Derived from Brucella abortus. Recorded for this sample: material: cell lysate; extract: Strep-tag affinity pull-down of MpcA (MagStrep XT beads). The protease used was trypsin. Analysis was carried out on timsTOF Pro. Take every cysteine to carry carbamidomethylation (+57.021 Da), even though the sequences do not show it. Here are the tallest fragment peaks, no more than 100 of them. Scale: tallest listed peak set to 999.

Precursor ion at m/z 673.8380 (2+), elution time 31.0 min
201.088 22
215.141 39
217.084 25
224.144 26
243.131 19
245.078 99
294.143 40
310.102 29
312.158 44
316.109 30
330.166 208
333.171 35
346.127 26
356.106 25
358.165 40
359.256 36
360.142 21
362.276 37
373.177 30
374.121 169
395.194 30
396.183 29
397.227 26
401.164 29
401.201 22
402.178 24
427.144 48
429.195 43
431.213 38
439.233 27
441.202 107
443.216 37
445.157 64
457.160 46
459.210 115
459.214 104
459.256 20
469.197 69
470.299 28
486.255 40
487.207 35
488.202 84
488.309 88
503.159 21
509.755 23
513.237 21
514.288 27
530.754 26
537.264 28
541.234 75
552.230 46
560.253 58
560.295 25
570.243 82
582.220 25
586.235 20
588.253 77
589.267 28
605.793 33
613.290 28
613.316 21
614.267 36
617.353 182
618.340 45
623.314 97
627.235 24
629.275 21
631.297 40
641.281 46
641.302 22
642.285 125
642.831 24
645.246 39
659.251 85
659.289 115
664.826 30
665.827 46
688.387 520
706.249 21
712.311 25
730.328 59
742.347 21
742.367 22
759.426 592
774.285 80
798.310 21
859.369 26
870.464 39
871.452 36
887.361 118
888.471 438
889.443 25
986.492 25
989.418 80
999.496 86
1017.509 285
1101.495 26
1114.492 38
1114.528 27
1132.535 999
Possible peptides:
1. TLDEEAAEEIVK | firm
Elemental formula: C57H95N13O24; Calculated monoisotopic mass: 1345.6613 Da; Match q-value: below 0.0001; From protein: Bifunctional purine biosynthesis protein PurH (purH, Q57B71); Residues: 327-338; Organism: Brucella abortus; Neutral mass: 1345.661 Da; Order not shown by the fragments: E9-I10, V11-K12
Assigned peaks:
1132.535: y10
759.426: y7
688.387: y6
888.471: y8
1017.509: y9
330.166: b3
617.353: y5
374.121: internal DEE
659.289: b6
459.210: b4
441.202: b4-H2O
245.078: internal DE
623.314: y11(2+)
488.309: y4
999.496: y9-H2O
570.243: b5-H2O
588.253: b5
445.157: internal DEEA
730.328: b7
560.253: a5
641.281: b6-H2O
312.158: b3-H2O
631.297: a6
870.464: y8-H2O
215.141: b2
431.213: a4
443.216: internal AEEI
871.452: y8-NH3
487.207: internal LDEE
664.826: precursor-H2O(2+)
470.299: y4-H2O
1114.528: y10-H2O
859.369: b8
1101.495: b10
217.084: internal DE-CO
712.311: b7-H2O
201.088: internal EA